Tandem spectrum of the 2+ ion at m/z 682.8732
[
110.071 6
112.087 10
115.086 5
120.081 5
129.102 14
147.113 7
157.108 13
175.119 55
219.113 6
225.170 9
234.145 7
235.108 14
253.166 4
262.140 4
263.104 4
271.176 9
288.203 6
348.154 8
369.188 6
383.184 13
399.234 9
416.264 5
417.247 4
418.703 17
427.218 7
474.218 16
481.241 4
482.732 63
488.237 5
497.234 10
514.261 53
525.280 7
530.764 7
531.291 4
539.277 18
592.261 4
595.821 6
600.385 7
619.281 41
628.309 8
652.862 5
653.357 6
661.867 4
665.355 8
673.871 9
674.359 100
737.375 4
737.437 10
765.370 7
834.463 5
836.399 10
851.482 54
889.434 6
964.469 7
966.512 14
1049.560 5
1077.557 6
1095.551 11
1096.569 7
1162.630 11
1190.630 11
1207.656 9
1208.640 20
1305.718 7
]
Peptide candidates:
* RLEN[+0.9840]NHAQLLR - almost certain
Matched intensity: 72%; Source protein: Caveolae-associated protein 2 (CAVIN2, O95810); Residues: 141-151; Protein's organism: Homo sapiens; Neutral mass: 1363.732 Da
Ions assigned: {"674.359": "parent-NH3^2+", "482.732": "b8^2+", "175.119": "y1", "851.482": "y7", "514.261": "b4", "1208.640": "y10", "539.277": "b9^2+", "418.703": "b7^2+", "474.218": "b8-NH3^2+", "966.512": "y8", "383.184": "b6^2+", "157.108": "y1-H2O", "1095.551": "y9", "1190.630": "b10", "1162.630": "a10", "497.234": "b4-NH3", "112.087": "imm R-NH3", "737.437": "y6", "836.399": "b7", "399.234": "b3", "271.176": "y2-NH3", "673.871": "parent-H2O^2+", "628.309": "b5", "765.370": "b6", "530.764": "b9-NH3^2+", "964.469": "b8", "600.385": "y5", "288.203": "y2", "595.821": "b10^2+", "110.071": "imm H", "1077.557": "b9", "834.463": "y7-NH3", "253.166": "b2-NH3"}

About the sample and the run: The origin of the sample is Homo sapiens. Enzyme used for proteolysis: trypsin. Ion dissociation was performed by HCD.